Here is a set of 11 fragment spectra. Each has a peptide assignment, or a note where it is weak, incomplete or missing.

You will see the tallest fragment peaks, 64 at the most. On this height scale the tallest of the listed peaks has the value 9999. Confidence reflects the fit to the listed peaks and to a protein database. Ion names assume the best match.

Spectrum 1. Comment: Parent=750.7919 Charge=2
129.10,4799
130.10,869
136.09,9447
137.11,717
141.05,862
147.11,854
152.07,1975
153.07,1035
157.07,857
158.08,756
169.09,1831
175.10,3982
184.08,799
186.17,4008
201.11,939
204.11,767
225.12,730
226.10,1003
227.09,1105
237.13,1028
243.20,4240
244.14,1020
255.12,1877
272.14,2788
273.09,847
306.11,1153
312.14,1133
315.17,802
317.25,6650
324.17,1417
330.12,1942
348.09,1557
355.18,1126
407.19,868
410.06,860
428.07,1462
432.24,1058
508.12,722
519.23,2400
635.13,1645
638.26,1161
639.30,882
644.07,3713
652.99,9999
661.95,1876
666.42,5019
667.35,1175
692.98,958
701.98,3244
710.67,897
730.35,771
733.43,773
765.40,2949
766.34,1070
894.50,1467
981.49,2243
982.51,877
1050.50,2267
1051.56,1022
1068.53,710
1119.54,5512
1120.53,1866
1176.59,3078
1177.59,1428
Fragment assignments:
y1 +R: 175.10
y3 +AA: 317.25
y4 +D: 432.24
y5 +S: 519.23
y6 +F: 666.42
y7 +V: 765.40
y8 +E: 894.50
y9 +S: 981.49
b2 +KG: 186.17
y1-18: 157.07
y10-98: 1050.50
b2-17: 169.09
b3-98: 255.12
b6-98: 638.26
precursor-98(2+): 701.98
y6 M+1: 667.35
y7 M+1: 766.34
y9 M+1: 982.51
y10-98 M+1: 1051.56
Putative peptide: KGS[Phospho]S[Phospho]SEVFSDAAR
P(correct): 0.80
Lower-ranked matches: KGS[Phospho]SS[Phospho]EVFSDAAR 0.15

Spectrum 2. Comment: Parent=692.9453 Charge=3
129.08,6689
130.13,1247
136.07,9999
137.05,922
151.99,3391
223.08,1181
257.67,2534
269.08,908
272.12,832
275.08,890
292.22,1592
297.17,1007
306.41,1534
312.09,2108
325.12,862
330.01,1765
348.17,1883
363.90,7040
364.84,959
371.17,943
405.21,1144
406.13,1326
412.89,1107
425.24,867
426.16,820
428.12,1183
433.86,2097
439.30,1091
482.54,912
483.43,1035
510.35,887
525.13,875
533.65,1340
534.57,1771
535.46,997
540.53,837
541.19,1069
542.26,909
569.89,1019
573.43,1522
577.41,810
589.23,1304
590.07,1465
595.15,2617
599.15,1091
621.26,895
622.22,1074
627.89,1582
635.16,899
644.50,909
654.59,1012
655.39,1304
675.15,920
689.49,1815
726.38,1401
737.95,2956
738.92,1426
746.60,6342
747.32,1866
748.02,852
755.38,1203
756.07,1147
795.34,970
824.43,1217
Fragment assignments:
y7: 824.43
b2 +YK: 292.22
b3 +N: 406.13
y7-98: 726.38
y7-98(2+): 363.90
imm. Y: 136.07
Putative peptide: YKNS[Phospho]LETVGT[Phospho]PDS[Phospho]GRGR
P(correct): 0.60
Lower-ranked matches: YKNS[Phospho]LET[Phospho]VGTPDS[Phospho]GRGR 0.20; YKNSLET[Phospho]VGT[Phospho]PDS[Phospho]GRGR 0.20

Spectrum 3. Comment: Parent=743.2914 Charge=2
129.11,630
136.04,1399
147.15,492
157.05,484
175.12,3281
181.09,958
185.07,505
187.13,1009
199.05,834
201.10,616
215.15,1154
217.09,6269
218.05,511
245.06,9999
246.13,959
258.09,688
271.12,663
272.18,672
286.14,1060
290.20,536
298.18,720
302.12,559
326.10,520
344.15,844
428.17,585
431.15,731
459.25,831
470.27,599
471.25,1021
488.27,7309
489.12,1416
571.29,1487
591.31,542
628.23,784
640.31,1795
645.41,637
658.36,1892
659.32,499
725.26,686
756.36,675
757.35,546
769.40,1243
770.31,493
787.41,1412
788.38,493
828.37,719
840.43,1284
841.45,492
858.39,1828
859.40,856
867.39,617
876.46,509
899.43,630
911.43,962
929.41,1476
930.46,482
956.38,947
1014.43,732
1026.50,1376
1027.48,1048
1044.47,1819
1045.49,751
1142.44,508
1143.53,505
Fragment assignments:
y1 +R: 175.12
y2 +D: 290.20
y4 +PT: 488.27
y6 +ST[Phospho]: 756.36
y8 +AE: 956.38
y10 +DA: 1142.44
b2 +DE: 245.06
b3 +V: 344.15
b4 +D: 459.25
y1-18: 157.05
y2-18: 272.18
y4-18: 470.27
y4-17: 471.25
y5-98: 571.29
y6-98: 658.36
y7-98: 787.41
y7-18: 867.39
y8-98: 858.39
y9-98: 929.41
y10-98: 1044.47
b3-18: 326.10
a2: 217.09
a4: 431.15
y4 M+1: 489.12
y6-98 M+1: 659.32
y7-98 M+1: 788.38
y8-98 M+1: 859.40
y9-98 M+1: 930.46
y10-98 M+1: 1045.49
Putative peptide: DEVDAAEST[Phospho]PTDR
P(correct): 0.75
Lower-ranked matches: DEVDAAES[Phospho]TPTDR 0.20

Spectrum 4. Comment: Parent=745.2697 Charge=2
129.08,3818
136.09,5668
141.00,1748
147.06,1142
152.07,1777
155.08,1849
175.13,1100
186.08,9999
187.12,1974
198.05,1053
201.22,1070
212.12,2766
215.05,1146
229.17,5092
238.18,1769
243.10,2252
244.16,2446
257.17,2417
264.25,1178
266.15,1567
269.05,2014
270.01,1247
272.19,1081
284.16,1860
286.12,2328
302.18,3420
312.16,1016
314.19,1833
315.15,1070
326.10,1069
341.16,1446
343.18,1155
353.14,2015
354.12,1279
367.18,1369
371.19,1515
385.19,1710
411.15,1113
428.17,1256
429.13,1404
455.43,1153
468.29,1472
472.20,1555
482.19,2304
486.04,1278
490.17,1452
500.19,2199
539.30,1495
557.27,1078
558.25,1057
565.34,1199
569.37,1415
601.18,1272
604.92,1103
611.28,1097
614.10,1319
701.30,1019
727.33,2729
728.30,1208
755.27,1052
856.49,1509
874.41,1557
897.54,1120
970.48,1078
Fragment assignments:
b2 +AG: 129.08
b3 +G: 186.08
b4 +A: 257.17
b5 +G: 314.19
b6 +G: 371.19
b7 +E: 500.19
b8 +G: 557.27
b11 +SDD: 874.41
y3-98: 302.18
b6-18: 353.14
b7-18: 482.19
b8-18: 539.30
a4: 229.17
a5: 286.12
a6: 343.18
a7: 472.20
Putative peptide: AGGAGGEGSDDDTS[Phospho]LT
P(correct): 0.50
Lower-ranked matches: AGGAGGEGSDDDT[Phospho]SLT 0.20; AGGAGGEGS[Phospho]DDDTSLT 0.20; AGGAGGEGSDDDTSLT[Phospho] 0.10

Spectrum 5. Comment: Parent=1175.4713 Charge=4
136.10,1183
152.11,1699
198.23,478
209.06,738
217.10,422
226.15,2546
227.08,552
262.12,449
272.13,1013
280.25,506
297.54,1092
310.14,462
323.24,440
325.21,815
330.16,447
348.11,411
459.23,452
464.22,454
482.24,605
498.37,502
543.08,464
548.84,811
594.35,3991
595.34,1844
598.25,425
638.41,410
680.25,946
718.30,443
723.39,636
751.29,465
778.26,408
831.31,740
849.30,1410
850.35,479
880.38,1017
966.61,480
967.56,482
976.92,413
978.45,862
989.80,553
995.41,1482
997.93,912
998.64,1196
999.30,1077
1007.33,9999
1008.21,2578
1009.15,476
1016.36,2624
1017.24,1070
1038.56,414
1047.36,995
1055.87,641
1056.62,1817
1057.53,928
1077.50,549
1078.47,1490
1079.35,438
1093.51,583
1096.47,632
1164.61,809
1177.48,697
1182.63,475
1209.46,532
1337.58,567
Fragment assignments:
y2 +PR: 272.13
y5 +PPK: 594.35
y6 +E: 723.39
y8 +NE: 966.61
y10 +SE: 1182.63
y17(2+): 967.56
y18(2+) +P: 1016.36
y27(3+): 1056.62
b2 +HA: 209.06
b3 +A: 280.25
b5 +SD: 482.24
b6(2+) +S[Phospho]: 325.21
b7 +E: 778.26
b8 +A: 849.30
b9 +E: 978.45
b10 +D: 1093.51
b26(3+): 1007.33
y9-18: 1077.50
y9-17: 1078.47
b3-18: 262.12
b5-18: 464.22
b7-98: 680.25
b8-98: 751.29
b10-98: 995.41
b10-98(2+): 498.37
b11-98: 1096.47
b11-98(2+): 548.84
b12-98: 1209.46
b13-98: 1337.58
b9-98 or b16(2+): 880.38
y5 M+1: 595.34
b8 M+1: 850.35
y9-17 M+1: 1079.35
Putative peptide: HAASDS[Phospho]EAEDTLQPQVSES[Phospho]DS[Phospho]EDPPRPQASDSENEEPPKPR
P(correct): 0.20
Lower-ranked matches: HAASDS[Phospho]EAEDTLQPQVS[Phospho]ES[Phospho]DSEDPPRPQASDSENEEPPKPR 0.15; HAASDS[Phospho]EAEDTLQPQVS[Phospho]ESDS[Phospho]EDPPRPQASDSENEEPPKPR 0.15; HAAS[Phospho]DSEAEDTLQPQVSES[Phospho]DS[Phospho]EDPPRPQASDSENEEPPKPR 0.05

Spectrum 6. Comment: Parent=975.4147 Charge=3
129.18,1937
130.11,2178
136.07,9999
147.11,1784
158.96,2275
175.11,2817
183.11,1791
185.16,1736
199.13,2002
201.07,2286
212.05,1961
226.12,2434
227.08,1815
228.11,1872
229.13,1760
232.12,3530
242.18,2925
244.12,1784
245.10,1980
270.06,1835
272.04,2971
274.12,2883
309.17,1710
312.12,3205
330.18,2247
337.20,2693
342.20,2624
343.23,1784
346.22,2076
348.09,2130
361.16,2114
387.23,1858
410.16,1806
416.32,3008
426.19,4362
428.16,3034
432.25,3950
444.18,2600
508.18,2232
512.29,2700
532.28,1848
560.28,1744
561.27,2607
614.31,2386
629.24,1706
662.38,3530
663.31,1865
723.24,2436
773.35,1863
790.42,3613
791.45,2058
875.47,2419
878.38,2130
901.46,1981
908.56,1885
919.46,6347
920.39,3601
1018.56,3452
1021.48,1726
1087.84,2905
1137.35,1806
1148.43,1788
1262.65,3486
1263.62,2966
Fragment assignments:
y1 +R: 175.11
y2 +G: 232.12
y3 +E: 361.16
y4 +A: 432.25
y5 +E: 561.27
y6 +T: 662.38
y7 +Q: 790.42
y8 +E: 919.46
y9 +V: 1018.56
y11 +DE: 1262.65
b2 +LQ: 242.18
b4 +SD: 444.18
b10: 1021.48
y8-18: 901.46
b4-18: 426.19
b9-18: 875.47
y7-17 or b14-18(2+): 773.35
y6 M+1: 663.31
y7 M+1: 791.45
y8 M+1: 920.39
y11 M+1: 1263.62
Putative peptide: LQSDSSSSTQVFES[Phospho]VDEVEQTEAEGR
P(correct): 0.55
Lower-ranked matches: LQSDSSSS[Phospho]TQVFESVDEVEQTEAEGR 0.10; LQSDSSS[Phospho]STQVFESVDEVEQTEAEGR 0.10; LQSDSS[Phospho]SSTQVFESVDEVEQTEAEGR 0.05

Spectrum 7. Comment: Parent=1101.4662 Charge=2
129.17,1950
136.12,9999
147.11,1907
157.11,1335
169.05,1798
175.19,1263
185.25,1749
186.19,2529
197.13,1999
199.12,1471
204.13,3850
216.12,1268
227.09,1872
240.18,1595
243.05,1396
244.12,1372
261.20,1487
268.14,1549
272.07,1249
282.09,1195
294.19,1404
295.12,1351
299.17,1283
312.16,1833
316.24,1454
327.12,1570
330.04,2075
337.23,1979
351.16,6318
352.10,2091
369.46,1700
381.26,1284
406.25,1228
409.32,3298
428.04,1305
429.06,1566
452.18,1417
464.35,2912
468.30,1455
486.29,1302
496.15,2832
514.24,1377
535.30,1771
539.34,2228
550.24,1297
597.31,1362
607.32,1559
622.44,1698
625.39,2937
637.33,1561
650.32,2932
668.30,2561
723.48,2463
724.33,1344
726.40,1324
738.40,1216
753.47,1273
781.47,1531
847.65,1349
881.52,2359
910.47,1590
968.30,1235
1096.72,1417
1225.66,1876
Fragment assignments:
y1 +K: 147.11
y2 +G: 204.13
y3 +F: 351.16
y4 +I: 464.35
y5 +A: 535.30
y6 +S: 622.44
y7 +T: 723.48
y9 +SA: 881.52
y11 +TN: 1096.72
y12 +E: 1225.66
y1-18: 129.17
y2-18: 186.19
b3-98: 268.14
b5-98: 550.24
b6-98: 637.33
y3 M+1: 352.10
y7 M+1: 724.33
Putative peptide: AT[Phospho]LS[Phospho]DSEIETNSATSAIFGK
P(correct): 0.50
Lower-ranked matches: ATLS[Phospho]DS[Phospho]EIETNSATSAIFGK 0.25; AT[Phospho]LSDS[Phospho]EIETNSATSAIFGK 0.20

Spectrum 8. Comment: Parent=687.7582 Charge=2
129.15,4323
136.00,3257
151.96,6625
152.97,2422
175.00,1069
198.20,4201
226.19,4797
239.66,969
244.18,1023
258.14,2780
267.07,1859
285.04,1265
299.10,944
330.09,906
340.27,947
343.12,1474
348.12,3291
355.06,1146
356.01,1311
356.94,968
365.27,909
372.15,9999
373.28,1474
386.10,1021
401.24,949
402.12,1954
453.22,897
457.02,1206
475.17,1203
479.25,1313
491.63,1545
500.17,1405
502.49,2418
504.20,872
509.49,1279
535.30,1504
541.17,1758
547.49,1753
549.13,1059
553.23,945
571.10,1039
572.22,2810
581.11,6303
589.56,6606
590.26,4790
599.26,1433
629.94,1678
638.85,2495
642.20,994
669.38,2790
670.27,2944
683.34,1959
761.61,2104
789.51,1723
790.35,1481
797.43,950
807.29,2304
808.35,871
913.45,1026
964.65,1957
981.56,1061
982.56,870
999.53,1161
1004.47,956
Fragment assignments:
y3 +PQK: 372.15
y6 +SSH: 683.34
y7 +N: 797.43
y1-18: 129.15
y2-17: 258.14
y9-98: 981.56
b2-98: 198.20
b3-98: 365.27
precursor-98(2+): 638.85
y3 M+1: 373.28
Putative peptide: S[Phospho]KS[Phospho]DNSSHPQK
P(correct): 0.98
Mods: phosphorylation on S1 and phosphorylation on S3 | Chemical formula: C48H81N17O26P2 | Error: +0.3 ppm | Stretches of unproven order: S1-D4, S6-H8, P9-K11

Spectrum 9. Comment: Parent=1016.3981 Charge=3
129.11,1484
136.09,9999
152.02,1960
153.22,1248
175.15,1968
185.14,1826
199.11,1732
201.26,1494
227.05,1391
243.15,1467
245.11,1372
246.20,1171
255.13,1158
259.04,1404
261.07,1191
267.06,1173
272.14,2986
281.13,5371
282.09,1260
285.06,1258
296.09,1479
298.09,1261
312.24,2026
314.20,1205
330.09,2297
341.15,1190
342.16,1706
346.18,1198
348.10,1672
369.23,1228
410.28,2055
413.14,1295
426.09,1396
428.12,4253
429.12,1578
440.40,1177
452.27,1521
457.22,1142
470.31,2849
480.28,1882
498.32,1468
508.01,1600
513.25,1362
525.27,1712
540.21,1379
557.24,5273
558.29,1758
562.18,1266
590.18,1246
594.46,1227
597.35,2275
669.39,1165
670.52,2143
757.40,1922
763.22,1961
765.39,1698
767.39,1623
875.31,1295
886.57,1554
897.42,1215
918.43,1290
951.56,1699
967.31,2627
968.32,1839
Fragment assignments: none
Putative peptide: no reliable match

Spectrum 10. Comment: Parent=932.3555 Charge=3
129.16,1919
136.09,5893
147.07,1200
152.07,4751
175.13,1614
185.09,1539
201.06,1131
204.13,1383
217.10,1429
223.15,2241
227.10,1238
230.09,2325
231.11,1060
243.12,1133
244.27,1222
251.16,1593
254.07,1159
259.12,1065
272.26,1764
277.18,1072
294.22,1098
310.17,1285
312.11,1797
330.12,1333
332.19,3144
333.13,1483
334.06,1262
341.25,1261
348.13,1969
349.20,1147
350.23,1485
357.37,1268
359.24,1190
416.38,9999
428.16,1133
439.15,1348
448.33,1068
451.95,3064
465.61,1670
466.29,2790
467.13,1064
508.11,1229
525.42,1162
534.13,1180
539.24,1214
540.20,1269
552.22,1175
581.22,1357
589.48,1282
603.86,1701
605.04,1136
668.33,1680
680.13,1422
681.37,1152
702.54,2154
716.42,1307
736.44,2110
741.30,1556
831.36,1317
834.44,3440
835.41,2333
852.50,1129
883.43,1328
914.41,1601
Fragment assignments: none
Putative peptide: no confident match

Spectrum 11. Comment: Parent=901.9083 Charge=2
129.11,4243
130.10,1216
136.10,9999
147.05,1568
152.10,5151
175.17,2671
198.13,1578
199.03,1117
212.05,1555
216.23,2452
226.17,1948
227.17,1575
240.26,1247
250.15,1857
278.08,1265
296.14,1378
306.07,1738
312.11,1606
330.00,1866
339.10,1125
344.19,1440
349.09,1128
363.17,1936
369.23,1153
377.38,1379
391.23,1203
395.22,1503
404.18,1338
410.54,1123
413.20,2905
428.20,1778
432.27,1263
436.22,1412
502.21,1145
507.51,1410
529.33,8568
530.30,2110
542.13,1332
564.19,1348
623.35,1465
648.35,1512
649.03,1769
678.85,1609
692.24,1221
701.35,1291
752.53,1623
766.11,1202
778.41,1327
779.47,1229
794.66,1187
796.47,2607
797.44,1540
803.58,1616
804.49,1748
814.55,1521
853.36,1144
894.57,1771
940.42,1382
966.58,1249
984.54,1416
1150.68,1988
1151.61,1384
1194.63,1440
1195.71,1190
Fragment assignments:
y1 +R: 175.17
y4 +GSL: 432.27
y5 +P: 529.33
y8 +PTS[Phospho]: 894.57
y14(2+): 794.66
b2 +SK: 216.23
b3 +Q: 344.19
y8-98: 796.47
y10-98: 984.54
y12-98: 1194.63
b2-18: 198.13
b4-98: 413.20
b6-98: 623.35
b15-98(2+): 766.11
y5 M+1: 530.30
Putative peptide: SKQS[Phospho]PISTPTS[Phospho]PGSLR
P(correct): 0.60
Lower-ranked matches: SKQS[Phospho]PIST[Phospho]PTSPGSLR 0.25; SKQS[Phospho]PIS[Phospho]TPTSPGSLR 0.10

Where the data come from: The material is from Mus musculus. Note that the instrument was Orbitrap Fusion Lumos. Fragment tolerance: 0.5 m/z.